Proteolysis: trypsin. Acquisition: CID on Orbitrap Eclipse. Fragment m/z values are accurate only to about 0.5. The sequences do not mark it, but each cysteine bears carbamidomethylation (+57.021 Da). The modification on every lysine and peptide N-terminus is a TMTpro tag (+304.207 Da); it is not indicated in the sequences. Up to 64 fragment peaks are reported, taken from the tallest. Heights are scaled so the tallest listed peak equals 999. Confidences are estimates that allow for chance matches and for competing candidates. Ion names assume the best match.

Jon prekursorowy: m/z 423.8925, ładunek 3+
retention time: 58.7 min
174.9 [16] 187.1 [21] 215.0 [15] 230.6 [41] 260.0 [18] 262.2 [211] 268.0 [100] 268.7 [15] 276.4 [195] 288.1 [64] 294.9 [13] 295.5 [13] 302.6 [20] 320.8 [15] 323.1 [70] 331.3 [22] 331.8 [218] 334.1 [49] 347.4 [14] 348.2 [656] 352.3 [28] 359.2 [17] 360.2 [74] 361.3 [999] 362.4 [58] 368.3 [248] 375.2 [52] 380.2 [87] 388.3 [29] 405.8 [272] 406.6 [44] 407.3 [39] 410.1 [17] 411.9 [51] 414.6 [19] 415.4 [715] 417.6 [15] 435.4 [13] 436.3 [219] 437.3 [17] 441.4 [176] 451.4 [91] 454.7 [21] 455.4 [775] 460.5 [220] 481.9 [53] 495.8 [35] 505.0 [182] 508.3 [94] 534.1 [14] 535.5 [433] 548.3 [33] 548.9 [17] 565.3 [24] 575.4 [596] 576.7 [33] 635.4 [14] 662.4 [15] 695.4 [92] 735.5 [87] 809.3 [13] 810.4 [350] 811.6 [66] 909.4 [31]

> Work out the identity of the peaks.
- y_4^2+, 230.6
- y_2, 262.2
- b_3^2+, 348.2
- y_3, 361.3
- y_3 M+1, 362.4
- y_6^2+, 368.3
- b_4^2+, 405.8
- b_1, 436.3
- b_1 M+1, 437.3
- b_5^2+, 455.4
- b_6-H2O^2+, 495.8
- b_6^2+, 505.0
- b_2, 535.5
- b_7^2+, 548.3
- y_5, 575.4
- b_3, 695.4
- y_6, 735.5
- b_4, 810.4
- b_4 M+1, 811.6
- b_5, 909.4

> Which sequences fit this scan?
MVCDVVSR, 99%